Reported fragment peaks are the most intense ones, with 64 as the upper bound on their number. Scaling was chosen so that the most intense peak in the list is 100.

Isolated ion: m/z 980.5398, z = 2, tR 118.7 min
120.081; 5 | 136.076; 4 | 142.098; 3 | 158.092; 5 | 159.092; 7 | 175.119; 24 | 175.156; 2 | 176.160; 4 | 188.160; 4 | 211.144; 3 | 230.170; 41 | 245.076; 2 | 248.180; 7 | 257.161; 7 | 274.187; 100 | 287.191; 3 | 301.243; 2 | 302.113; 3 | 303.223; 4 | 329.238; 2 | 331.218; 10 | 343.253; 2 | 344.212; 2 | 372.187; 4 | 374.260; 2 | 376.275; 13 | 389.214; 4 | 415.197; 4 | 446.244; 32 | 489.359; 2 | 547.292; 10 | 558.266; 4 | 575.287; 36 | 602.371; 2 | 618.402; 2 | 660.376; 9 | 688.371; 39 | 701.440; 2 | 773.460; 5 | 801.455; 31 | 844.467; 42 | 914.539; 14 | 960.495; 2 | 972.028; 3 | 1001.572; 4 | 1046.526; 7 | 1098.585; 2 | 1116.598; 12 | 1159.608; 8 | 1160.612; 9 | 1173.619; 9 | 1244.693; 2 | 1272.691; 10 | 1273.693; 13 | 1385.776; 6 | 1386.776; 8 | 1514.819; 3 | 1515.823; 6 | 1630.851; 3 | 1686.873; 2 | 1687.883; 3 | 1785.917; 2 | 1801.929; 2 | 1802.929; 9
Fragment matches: 175.119: y1, 274.187: y2, 389.214: y3, 844.467: y7, 1046.526: y9, 1159.608: y10, 1514.819: y13, 331.218: b1, 446.244: b2, 575.287: b3, 688.371: b4, 801.455: b5, 914.539: b6, 1001.572: b7, 1116.598: b8, 1173.619: b9, 1272.691: b10, 1385.776: b11, 1686.873: b13, 158.092: y1-NH3, 257.161: y2-NH3, 372.187: y3-NH3, 558.266: y4-NH3, 1098.585: b8-H2O, 303.223: a1, 547.292: a3, 660.376: a4, 773.460: a5, 1244.693: a10, 245.076: int(DE), 302.113: int(WD), 415.197: int(LWD), 159.092: imm W, 230.170: intact tag, 1160.612: y10 13C, 1273.693: b10 13C, 1386.776: b11 13C, 1515.823: y13 13C, 1687.883: b13 13C
Rank 1: (+229.16)-TDELILSDGVLWDVR
Assignment confidence: 90%
Modified residues: a TMT 6/10/11-plex tag on the N-terminus; Theoretical neutral mass: 1959.0516 Da; Explained intensity: 86%; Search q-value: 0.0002; Observed mass: 1959.065 Da

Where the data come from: Sample organism: Drosophila melanogaster. Thoraces (50 per sample) homogenised in 8 M urea, LysC/trypsin digestion, TMT 10-plex labelling, pooled, basic pH reverse-phase fractionation, acidic pH C18 nanoLC-MS/MS on Orbitrap Fusion, data-dependent HCD. The sample: run type: fraction series; strain: w1118; material: thorax (skeletal muscle), male; mixed conditions: age 1 week and 8 weeks; fraction: 14. Enzyme used for proteolysis: trypsin. For these measurements the instrument was Orbitrap Fusion and fragmentation was done by HCD.